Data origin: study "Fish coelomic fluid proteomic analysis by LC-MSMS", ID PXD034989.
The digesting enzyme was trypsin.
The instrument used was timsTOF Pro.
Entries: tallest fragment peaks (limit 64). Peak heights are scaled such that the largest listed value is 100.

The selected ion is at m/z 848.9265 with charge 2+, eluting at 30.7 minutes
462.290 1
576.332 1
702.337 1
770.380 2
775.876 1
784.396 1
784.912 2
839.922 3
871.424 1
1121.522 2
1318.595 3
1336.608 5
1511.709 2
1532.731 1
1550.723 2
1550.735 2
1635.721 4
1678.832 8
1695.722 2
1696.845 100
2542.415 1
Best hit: ERDQLQTSYNTLTK [90%] or ERDQLQTSYNTITK [5%]
I/L variants: identical fragment masses.
PTMs: none; Calculated mass: 1695.8428 Da; Precursor error: -2.6 ppm; Intensity explained: 85%; Bond coverage: 7 of 13; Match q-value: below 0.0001; Neutral mass: 1695.838 Da; Stretches of unproven order: R2-Q6, S8-Y9, L12-T13
Matched peaks (first sequence):
* 462.29 = y(4)
* 576.33 = y(5)
* 770.38 = b(6)
* 775.88 = b(13)^2
* 784.40 = y(13)^2
* 839.92 = precursor-H2O^2
* 871.42 = b(7)
* 1121.52 = b(9)
* 1318.60 = b(11)-H2O
* 1336.61 = b(11)
* 1532.73 = b(13)-H2O
* 1550.74 = b(13)
* 1696.85 = precursor